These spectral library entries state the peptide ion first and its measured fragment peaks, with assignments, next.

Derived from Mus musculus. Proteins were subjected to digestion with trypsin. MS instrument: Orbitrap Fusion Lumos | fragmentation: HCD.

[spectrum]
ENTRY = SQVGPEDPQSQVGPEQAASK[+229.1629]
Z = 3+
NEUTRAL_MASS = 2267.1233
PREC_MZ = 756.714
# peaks
• [155.081,1758] "int(GP)"
• [178.199,1836]
• [178.206,1811]
• [181.061,767]
• [199.071,572] "b(2)-NH3+"
• [199.108,1176] "int(PE-CO)"
• [216.098,6367] "b(2)+"
• [226.118,2300] "int(PQ)"
• [227.103,2245] "int(PE)"
• [230.170,1918] "cleaved tag"
• [237.123,591]
• [240.098,522]
• [244.129,520]
• [284.124,2135] "int(GPE)"
• [295.140,581] "int(PQS-H2O)"
• [297.156,433] "b(3)-H2O+"
• [301.151,547]
• [313.151,1334] "int(PQS)"
• [315.166,1214] "b(3)+"
• [330.177,580]
• [337.151,787]
• [341.145,481] "int(DPQ)"
• [342.130,1781] "int(PED)"
• [355.161,1929] "b(4)-NH3+"
• [358.219,651] "y(5)-H2O++"
• [372.187,579] "b(4)+"
• [376.276,3745] "y(1)+"
• [383.193,481] "int(VGPE)"
• [399.151,2420] "int(GPED)"
• [412.183,937] "int(GPEQ)"
• [423.198,614]
• [424.183,453]
• [426.199,471] "int(PEQA)"
• [441.209,1932] "int(PQSQ)"
• [463.308,8583] "y(2)+"
• [480.271,664] "y(7)++"
• [498.220,1529]
• [516.334,501] "y(3)-H2O+"
• [534.345,9999] "y(3)+"
• [540.278,1099] "int(PQSQV)"
• [556.235,518]
• [567.241,533] "int(PEDPQ)"
• [580.274,442] "b(6)-H2O+"
• [605.382,8363] "y(4)+"
• [624.262,776]
• [655.304,570]
• [695.298,640] "b(7)-H2O+"
• [713.310,1066] "b(7)+"
• [715.427,521] "y(5)-H2O+"
• [716.414,2246] "y(5)-NH3+"
• [733.440,3271] "y(5)+"
• [827.447,462]
• [839.351,551]
• [844.472,1167] "y(6)-H2O+"
• [862.483,1348] "y(6)+"
• [920.410,514] "b(9)-H2O+"
• [921.396,455] "b(9)-NH3+"
• [938.420,1265] "b(9)+"
• [959.535,2903] "y(7)+"
• [999.532,535] "y(8)-NH3+"
• [1016.556,5917] "y(8)+"
• [1115.624,1269] "y(9)+"
• [1153.511,638] "b(11)+"
• [1330.711,502] "y(11)+"
Posterior probability: 0.99

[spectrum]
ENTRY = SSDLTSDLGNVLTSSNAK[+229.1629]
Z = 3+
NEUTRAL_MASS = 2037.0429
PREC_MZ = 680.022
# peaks
• [120.081,947]
• [147.076,948] "a(2)+"
• [157.061,1542] "b(2)-H2O+"
• [171.076,760] "int(TS-H2O)"
• [172.072,861] "int(GN)"
• [175.071,985] "b(2)+"
• [178.200,1897]
• [187.144,522] "int(LT-CO)"
• [189.087,583] "int(TS)"
• [197.128,610] "int(LT-H2O)"
• [201.123,1820] "int(DL-CO)"
• [215.139,1088] "int(LT)"
• [229.118,1051] "int(DL)"
• [230.170,3213] "cleaved tag"
• [271.140,721] "int(GNV)"
• [272.088,3652] "b(3)-H2O+"
• [285.156,748] "int(LGN)"
• [290.098,5351] "b(3)+"
• [304.114,1033] "int(TSD)"
• [316.150,597] "int(SDL)"
• [330.166,597] "int(DLT)"
• [375.188,767] "a(4)+"
• [376.276,8539] "y(1)+"
• [384.224,743] "int(LGNV)"
• [399.188,663]
• [403.183,779] "b(4)+"
• [417.198,804] "int(SDLT)"
• [447.313,6562] "y(2)+"
• [468.209,538]
• [486.220,712] "b(5)-H2O+"
• [487.215,571]
• [499.252,688]
• [504.230,1127] "b(5)+"
• [507.317,527]
• [544.330,1081] "y(3)-NH3+"
• [561.356,5439] "y(3)+"
• [586.283,886]
• [631.362,1063] "y(4)-NH3+"
• [648.388,5483] "y(4)+"
• [670.268,634]
• [687.330,928]
• [688.278,698] "b(7)-H2O+"
• [706.289,918] "b(7)+"
• [717.408,665] "y(5)-H2O+"
• [718.393,1072] "y(5)-NH3+"
• [730.430,823]
• [735.420,7299] "y(5)+"
• [751.437,498]
• [752.441,553]
• [800.446,574]
• [801.363,525] "b(8)-H2O+"
• [818.456,739]
• [819.374,529] "b(8)+"
• [819.441,1378] "y(6)-NH3+"
• [836.467,9999] "y(6)+"
• [876.396,517] "b(9)+"
• [931.541,1194] "y(7)-H2O+"
• [932.525,739] "y(7)-NH3+"
• [949.551,3796] "y(7)+"
• [972.426,747] "b(10)-H2O+"
• [990.438,1020] "b(10)+"
• [1048.620,578] "y(8)+"
• [1089.506,1307] "b(11)+"
• [1219.683,556] "y(10)+"
Posterior probability: 0.99

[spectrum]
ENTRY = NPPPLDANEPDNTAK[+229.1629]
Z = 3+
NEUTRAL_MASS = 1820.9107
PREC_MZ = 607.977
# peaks
• [136.076,537]
• [167.081,757]
• [175.119,534]
• [178.200,1609]
• [183.149,631]
• [184.108,1975] "a(2)+"
• [185.092,820] "int(PD-CO)"
• [195.076,704] "b(2)-NH3+"
• [212.103,754] "b(2)+"
• [213.087,2153] "int(PD)"
• [216.098,499] "int(NT)"
• [230.170,2939] "cleaved tag"
• [250.119,1633]
• [291.145,785] "b(3)-H2O+"
• [292.129,1067] "b(3)-NH3+"
• [308.197,578] "int(PPL)"
• [309.156,1042] "b(3)+"
• [326.171,1429] "int(PLD)"
• [327.130,1321] "int(PDN)"
• [364.693,666]
• [376.276,9013] "y(1)+"
• [397.208,518] "int(PLDA)"
• [405.250,1153] "int(PPPL)"
• [410.167,495]
• [423.224,3105] "int(PPLD)"
• [429.232,627] "y(6)-NH3++"
• [433.297,1371]
• [447.313,9999] "y(2)+"
• [466.267,509]
• [473.292,831]
• [474.271,565]
• [494.261,1198] "int(PPLDA)"
• [519.292,581] "b(5)+"
• [520.276,1627] "int(PPPLD)"
• [530.350,594] "y(3)-H2O+"
• [546.381,787]
• [548.361,4062] "y(3)+"
• [591.279,943]
• [600.266,715]
• [634.320,688] "b(6)+"
• [640.294,586] "int(PLDANE)"
• [644.393,1443] "y(4)-H2O+"
• [645.377,1844] "y(4)-NH3+"
• [662.403,3537] "y(4)+"
• [683.440,609]
• [688.330,1027] "b(7)-NH3+"
• [705.356,1291] "b(7)+"
• [709.351,1326]
• [720.321,591]
• [737.346,3376]
• [759.419,916] "y(5)-H2O+"
• [760.404,2131] "y(5)-NH3+"
• [777.430,3091] "y(5)+"
• [788.396,631]
• [802.373,638] "b(8)-NH3+"
• [819.399,853] "b(8)+"
• [822.467,575]
• [834.399,1030]
• [856.472,1667] "y(6)-H2O+"
• [857.457,1920] "y(6)-NH3+"
• [874.482,2486] "y(6)+"
• [931.414,610] "b(9)-NH3+"
• [948.441,734] "b(9)+"
• [949.428,929]
Posterior probability: 0.99